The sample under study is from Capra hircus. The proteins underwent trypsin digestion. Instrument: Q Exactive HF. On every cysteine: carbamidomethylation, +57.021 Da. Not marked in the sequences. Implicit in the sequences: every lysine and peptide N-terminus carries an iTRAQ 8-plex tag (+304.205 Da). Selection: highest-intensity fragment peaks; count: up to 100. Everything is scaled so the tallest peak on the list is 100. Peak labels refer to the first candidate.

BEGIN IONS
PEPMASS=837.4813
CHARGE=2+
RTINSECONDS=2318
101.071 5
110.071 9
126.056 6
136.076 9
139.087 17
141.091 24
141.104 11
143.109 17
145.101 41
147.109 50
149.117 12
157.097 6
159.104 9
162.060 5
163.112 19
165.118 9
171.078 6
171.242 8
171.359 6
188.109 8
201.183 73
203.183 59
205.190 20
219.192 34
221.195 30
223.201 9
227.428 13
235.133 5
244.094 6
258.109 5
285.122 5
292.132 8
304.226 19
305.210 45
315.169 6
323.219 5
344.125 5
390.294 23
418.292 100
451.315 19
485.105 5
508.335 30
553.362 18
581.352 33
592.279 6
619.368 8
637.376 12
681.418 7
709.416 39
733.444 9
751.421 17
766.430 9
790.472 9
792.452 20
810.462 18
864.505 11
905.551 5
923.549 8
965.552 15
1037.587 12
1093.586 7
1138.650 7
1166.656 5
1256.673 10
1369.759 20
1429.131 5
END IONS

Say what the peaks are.
y1 +K = 451.315, y2 +G = 508.335, y3 +E = 637.376, y4 +N = 751.421, y5 +L = 864.505, y6 +T = 965.552, y8 +YQ = 1256.673, b1 +L = 418.292, b2 +Y = 581.352, b3 +Q = 709.416, b4 +T = 810.462, b5 +L = 923.549, b6 +N = 1037.587, y3-H2O = 619.368, b4-H2O = 792.452, a1 = 390.294, a2 = 553.362, a3 = 681.418, imm. Q = 101.071, imm. Y = 136.076, whole tag = 305.210

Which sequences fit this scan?
LYQTLNEGK
ID confidence: 99%